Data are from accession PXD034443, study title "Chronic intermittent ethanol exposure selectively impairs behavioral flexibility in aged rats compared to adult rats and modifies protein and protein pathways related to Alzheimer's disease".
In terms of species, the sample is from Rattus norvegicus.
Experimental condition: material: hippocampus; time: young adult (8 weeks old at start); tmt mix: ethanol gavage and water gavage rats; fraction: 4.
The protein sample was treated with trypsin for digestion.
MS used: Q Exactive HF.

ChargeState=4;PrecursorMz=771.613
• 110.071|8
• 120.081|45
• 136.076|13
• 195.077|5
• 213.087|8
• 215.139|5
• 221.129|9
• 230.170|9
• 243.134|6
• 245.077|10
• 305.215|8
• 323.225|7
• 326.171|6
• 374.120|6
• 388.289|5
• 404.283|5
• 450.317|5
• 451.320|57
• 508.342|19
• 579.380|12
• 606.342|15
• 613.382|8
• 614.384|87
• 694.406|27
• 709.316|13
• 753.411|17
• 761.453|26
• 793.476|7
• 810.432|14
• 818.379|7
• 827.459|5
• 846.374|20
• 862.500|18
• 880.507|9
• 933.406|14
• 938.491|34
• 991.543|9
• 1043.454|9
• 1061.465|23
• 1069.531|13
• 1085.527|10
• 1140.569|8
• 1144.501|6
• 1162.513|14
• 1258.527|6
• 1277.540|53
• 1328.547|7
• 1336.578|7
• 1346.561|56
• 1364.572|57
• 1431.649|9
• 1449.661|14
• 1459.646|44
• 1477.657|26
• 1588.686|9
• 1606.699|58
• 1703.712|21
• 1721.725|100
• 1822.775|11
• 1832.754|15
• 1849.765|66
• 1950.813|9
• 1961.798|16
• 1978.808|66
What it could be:
1. [TMTpro]-EC[Carbamidomethyl]DHSQTDSLEDEEIETFYK[TMTpro]	99%
Theoretical neutral mass: 3082.4210 Da
Intensity explained: 67%
Fragment assignments: 451.320 (y1), 614.384 (y2), 761.453 (y3), 862.500 (y4), 991.543 (y5), 709.316 (b3), 846.374 (b4), 933.406 (b5), 1061.465 (b6), 1162.513 (b7), 1277.540 (b8), 1364.572 (b9), 1477.657 (b10), 1606.699 (b11), 1721.725 (b12), 1043.454 (b6-H2O), 1144.501 (b7-H2O), 1346.561 (b9-H2O), 1459.646 (b10-H2O), 1588.686 (b11-H2O), 1703.712 (b12-H2O), 1832.754 (b13-H2O), 1961.798 (b14-H2O), 818.379 (a4), 1336.578 (a9), 1449.661 (a10), 215.139 (int. LE-CO), 243.134 (int. LE), 245.077 (int. ED), 374.120 (int. EDE), 110.071 (Imm-H), 120.081 (Imm-F), 136.076 (Imm-Y), 305.215 (cleaved tag)